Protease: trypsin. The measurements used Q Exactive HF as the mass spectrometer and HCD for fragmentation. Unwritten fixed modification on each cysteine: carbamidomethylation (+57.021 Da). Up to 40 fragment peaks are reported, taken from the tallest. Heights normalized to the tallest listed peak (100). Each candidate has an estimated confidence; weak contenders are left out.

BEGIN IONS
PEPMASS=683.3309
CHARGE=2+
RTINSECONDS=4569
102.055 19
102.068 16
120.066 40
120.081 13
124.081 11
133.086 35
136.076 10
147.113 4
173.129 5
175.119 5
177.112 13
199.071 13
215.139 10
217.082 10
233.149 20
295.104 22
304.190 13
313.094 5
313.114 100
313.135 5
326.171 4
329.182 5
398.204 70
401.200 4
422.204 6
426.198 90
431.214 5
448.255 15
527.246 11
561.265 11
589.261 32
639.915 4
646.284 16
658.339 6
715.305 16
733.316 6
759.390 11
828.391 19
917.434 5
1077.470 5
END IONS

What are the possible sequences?
[Gln->pyro-Glu]-QSNLYGSLASELT, probability 0.99

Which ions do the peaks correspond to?
120.066 (y1+) | 233.149 (y2+) | 199.071 (b2+) | 313.114 (b3+) | 426.198 (b4+) | 589.261 (b5+) | 646.284 (b6+) | 733.316 (b7+) | 917.434 (b9+) | 102.055 (y1-H2O+) | 215.139 (y2-H2O+) | 431.214 (y4-H2O+) | 759.390 (y8-H2O+) | 295.104 (b3-H2O+) | 715.305 (b7-H2O+) | 828.391 (b8-H2O+) | 398.204 (a4+) | 561.265 (a5+) | 217.082 (int SE) | 329.182 (int GSLA) | 401.200 (int LASE) | 136.076 (imm Y)

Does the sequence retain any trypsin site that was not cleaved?
No missed sites.

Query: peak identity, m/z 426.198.
m/z 426.198 is due to b4+, that is, the first 4 residues (QSNL), charge 1+.

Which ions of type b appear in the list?
b2, b3, b4, b5, b6, b7 and b9.